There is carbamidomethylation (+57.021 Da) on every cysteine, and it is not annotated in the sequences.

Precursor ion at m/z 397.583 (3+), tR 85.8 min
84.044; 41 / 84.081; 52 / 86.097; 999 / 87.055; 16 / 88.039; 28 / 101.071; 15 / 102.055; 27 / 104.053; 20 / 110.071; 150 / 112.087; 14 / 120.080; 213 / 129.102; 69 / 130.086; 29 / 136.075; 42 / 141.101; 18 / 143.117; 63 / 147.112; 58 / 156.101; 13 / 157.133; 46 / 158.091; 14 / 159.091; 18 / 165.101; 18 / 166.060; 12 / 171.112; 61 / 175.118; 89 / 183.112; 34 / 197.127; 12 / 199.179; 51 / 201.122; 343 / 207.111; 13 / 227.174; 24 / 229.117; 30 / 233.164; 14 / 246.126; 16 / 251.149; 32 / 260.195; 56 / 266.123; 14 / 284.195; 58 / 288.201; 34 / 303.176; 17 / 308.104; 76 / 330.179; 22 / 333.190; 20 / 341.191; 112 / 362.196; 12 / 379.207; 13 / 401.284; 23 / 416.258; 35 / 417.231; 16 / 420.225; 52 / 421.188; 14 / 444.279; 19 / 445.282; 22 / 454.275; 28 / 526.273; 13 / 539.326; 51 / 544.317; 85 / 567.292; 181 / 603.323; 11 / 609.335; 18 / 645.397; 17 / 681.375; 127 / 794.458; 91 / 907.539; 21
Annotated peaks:
y1 +R: 175.118
y2 +Q: 303.176
y3 +L: 416.258
y4 +Q: 544.317
y5 +H: 681.375
y5^2+: 341.191
y6 +L: 794.458
y7 +I: 907.539
y7^2+: 454.275
y9^2+ +GL: 539.326
b2 +LG: 171.112
b3 +L: 284.195
y1-17: 158.091
a2: 143.117
int LI-28: 199.179
int LI: 227.174
int LH: 251.149
int HQ: 266.123
int LHQ: 379.207
immonium Q-17: 84.044
immonium L/I: 86.097
immonium Q: 101.071
immonium H: 110.071
immonium R-17: 112.087
First choice: LGLILHQLQR
Probability: 99%
Other possibilities: none in contention
Mods: none
Formula: C54H95N17O13
Calculated monoisotopic mass: 1189.7295 Da
Backbone bonds with an ion: 9 of 9
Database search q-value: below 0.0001
Protein match: Tetratricopeptide repeat protein 7B (TTC7B, A0A671XT75)
Position in protein: 921-930
Species: Sparus aurata
Order taken from the database: none

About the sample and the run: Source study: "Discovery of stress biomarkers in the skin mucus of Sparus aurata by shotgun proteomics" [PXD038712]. Source organism: Sparus aurata. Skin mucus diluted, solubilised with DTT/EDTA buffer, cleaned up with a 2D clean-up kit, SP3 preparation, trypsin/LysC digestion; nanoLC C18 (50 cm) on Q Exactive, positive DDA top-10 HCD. Conditions of this sample: material: skin mucus; treatment: hypoxia. Digested with trypsin. Analysis was carried out on Q Exactive.